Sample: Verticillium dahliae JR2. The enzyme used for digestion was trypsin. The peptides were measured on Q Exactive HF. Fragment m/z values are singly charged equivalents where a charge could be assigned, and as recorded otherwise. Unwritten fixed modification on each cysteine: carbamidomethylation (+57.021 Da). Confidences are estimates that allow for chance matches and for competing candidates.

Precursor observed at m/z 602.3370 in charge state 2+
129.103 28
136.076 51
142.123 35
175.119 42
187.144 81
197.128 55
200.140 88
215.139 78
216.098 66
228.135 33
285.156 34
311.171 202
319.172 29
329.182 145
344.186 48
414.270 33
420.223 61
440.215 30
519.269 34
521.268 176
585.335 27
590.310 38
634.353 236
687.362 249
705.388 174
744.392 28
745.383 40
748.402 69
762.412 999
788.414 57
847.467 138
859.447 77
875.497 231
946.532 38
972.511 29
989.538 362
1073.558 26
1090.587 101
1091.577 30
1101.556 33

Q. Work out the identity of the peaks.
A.
mz,ion
175.119,y1 +R
319.172,y3 +GS
420.223,y4 +T
521.268,y5 +T
634.353,y6 +L
705.388,y7 +A
762.412,y8 +G
875.497,y9 +L
989.538,y10 +N
1090.587,y11 +T
215.139,b2 +IT
329.182,b3 +N
745.383,y8-NH3
972.511,y10-NH3
1073.558,y11-NH3
197.128,b2-H2O
311.171,b3-H2O
187.144,a2
200.140,int(NL-CO)
216.098,int(TN)
228.135,int(NL)
285.156,int(NLG)

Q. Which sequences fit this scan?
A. ITNLGALTTGSR [99%]

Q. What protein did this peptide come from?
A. Riboflavin synthase (BJF96_g8478, A0A2J8BTT7), residues 74 to 85.

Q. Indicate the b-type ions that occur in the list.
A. b2 and b3.

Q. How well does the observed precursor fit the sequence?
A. With a calculated m/z of 602.3382, the error comes to -2.0 ppm.